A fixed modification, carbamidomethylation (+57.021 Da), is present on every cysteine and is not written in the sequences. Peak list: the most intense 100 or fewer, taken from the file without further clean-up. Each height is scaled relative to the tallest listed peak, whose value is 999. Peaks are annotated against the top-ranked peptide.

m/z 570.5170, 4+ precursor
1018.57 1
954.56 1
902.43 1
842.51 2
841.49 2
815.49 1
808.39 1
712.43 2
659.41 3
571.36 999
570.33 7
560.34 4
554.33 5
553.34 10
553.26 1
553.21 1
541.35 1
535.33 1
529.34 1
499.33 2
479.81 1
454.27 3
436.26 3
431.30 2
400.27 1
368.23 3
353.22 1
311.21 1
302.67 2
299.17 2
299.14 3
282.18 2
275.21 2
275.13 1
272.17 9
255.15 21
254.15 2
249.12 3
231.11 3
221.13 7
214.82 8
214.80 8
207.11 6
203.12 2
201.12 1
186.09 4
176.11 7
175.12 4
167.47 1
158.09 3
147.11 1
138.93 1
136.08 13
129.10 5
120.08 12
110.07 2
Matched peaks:
mz,ion
120.08,imm F
129.10,y1-H2O
136.08,imm Y
147.11,y1
221.13,a2
231.11,b2-H2O
249.12,b2
275.21,y2
431.30,y4
560.34,y5
659.41,y6
Match: FTAYYGGTGSDGGDDGVVEGVKK (probable)
Modifications: none
Elemental formula: C99H147N25O37
Error: -0.0 ppm
Intensity explained: 5%
Bond coverage: 6 of 22
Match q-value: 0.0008
Organism: Brachypodium distachyon
Observed mass: 2278.039 Da
Order not shown by the fragments: F1-T2, A3-V17, G20-V21

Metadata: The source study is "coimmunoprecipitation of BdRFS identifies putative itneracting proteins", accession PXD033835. The analysed material came from Brachypodium distachyon. Sample details: material: leaf; health: healthy; extract: co-immunoprecipitation eluate, in-gel trypsin digest. Digestion enzyme: trypsin. The peptides were measured on Q Exactive HF. Peaks come from MaxQuant's processed lists, in which most multiply charged fragments are given as 1+.